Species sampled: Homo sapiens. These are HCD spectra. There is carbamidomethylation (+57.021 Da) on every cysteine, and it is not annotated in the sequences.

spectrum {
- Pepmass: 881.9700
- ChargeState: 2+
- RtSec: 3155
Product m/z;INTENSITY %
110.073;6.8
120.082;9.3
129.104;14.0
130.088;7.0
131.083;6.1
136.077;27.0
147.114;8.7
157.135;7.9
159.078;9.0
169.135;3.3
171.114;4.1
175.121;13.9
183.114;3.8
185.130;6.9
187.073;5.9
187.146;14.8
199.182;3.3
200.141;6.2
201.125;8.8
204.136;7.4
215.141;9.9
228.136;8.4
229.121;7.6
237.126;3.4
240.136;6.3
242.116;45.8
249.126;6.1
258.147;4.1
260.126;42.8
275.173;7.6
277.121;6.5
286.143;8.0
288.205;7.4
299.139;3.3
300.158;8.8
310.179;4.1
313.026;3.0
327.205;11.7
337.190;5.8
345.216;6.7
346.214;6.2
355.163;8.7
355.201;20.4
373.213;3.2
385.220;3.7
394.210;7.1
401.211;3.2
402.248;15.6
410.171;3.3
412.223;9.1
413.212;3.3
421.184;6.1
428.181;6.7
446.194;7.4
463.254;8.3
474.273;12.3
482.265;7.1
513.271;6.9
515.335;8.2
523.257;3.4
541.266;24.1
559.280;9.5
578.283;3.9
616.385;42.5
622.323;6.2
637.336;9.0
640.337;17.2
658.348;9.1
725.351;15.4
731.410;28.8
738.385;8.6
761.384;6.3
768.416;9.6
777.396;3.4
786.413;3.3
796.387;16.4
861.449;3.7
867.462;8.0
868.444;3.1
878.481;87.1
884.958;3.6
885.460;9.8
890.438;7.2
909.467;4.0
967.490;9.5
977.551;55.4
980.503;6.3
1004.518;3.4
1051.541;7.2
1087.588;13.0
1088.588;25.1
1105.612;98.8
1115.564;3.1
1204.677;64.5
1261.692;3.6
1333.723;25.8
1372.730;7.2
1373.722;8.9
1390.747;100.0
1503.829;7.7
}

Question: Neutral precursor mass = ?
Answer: It is 1761.925 Da, since (m/z − 1.00728) × 2 gives that value.

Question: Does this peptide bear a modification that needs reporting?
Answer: No.

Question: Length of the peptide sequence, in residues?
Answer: Residues: 16.

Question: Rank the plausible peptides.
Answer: SATIGEVQVFDTINLR
Confidence: 0.99

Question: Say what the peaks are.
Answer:
* 175.121 = y(1)+
* 288.205 = y(2)+
* 402.248 = y(3)+
* 515.335 = y(4)+
* 616.385 = y(5)+
* 731.410 = y(6)+
* 878.481 = y(7)+
* 977.551 = y(8)+
* 1105.612 = y(9)+
* 1204.677 = y(10)+
* 1333.723 = y(11)+
* 1390.747 = y(12)+
* 1503.829 = y(13)+
* 159.078 = b(2)+
* 260.126 = b(3)+
* 373.213 = b(4)+
* 559.280 = b(6)+
* 658.348 = b(7)+
* 786.413 = b(8)+
* 385.220 = y(3)-NH3+
* 861.449 = y(7)-NH3+
* 1088.588 = y(9)-NH3+
* 1372.730 = y(12)-H2O+
* 1373.722 = y(12)-NH3+
* 242.116 = b(3)-H2O+
* 355.201 = b(4)-H2O+
* 412.223 = b(5)-H2O+
* 541.266 = b(6)-H2O+
* 640.337 = b(7)-H2O+
* 867.462 = b(9)-H2O+
* 868.444 = b(9)-NH3+
* 131.083 = a(2)+
* 345.216 = a(4)+
* 171.114 = internal-IG
* 187.073 = internal-GE
* 187.146 = internal-TI-CO
* 200.141 = internal-VQ-CO
* 201.125 = internal-EV-CO
* 215.141 = internal-TI
* 228.136 = internal-VQ
* 229.121 = internal-EV
* 286.143 = internal-GEV
* 300.158 = internal-IGE
* 327.205 = internal-VQV
* 474.273 = internal-VQVF
* 120.082 = imm. F

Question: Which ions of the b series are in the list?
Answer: b2, b3, b4, b6, b7 and b8.

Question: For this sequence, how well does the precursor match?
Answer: Error -0.4 ppm vs. calculated m/z 881.9703.

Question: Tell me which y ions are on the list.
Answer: y1, y2, y3, y4, y5, y6, y7, y8, y9, y10, y11, y12 and y13.